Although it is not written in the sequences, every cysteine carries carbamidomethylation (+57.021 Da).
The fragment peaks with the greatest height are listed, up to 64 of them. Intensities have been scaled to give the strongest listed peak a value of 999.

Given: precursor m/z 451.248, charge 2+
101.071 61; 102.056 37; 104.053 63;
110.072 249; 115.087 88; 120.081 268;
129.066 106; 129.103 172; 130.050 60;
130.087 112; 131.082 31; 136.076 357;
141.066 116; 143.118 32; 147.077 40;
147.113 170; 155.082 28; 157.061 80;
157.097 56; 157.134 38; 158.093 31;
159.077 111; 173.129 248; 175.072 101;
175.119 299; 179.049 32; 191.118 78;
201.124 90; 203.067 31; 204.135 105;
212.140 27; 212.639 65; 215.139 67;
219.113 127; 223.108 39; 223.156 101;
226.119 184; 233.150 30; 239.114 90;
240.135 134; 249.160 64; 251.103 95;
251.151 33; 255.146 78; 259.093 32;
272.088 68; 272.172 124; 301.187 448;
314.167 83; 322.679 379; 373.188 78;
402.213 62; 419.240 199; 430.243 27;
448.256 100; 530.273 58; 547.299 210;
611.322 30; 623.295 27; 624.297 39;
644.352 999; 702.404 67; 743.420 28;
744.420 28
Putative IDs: {"GTVPQFPR": "99%"}
Modifications: none; Elemental formula: C41H64N12O11; Theoretical neutral mass: 900.4818 Da; Share of listed intensity explained: 52%; Bonds covered: 6 of 7; Peptide ends: one end was not made by the enzyme; Residues the ladder does not order: G1-T2
Ions assigned: immonium Q 101.071, immonium F 120.081, a2+ 131.082, b2-H2O+ 141.066, y1-NH3+ 158.093, b2+ 159.077, internal TV-CO 173.129, y1+ 175.119, internal TV 201.124, internal PQ 226.119, b3-H2O+ 240.135, y2-NH3+ 255.146, y2+ 272.172, y5-NH3++ 314.167, y5++ 322.679, internal PQF 373.188, y3-NH3+ 402.213, y3+ 419.240, y4-NH3+ 530.273, y4+ 547.299, y5+ 644.352, y6+ 743.420

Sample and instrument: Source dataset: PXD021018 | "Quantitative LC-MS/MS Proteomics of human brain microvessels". The sample was obtained from Homo sapiens. Conditions of this sample: material: brain microvessels; extract: tryptic peptides (FASP). Proteolysis: trypsin. MS instrument: Q Exactive HF | fragmentation: HCD.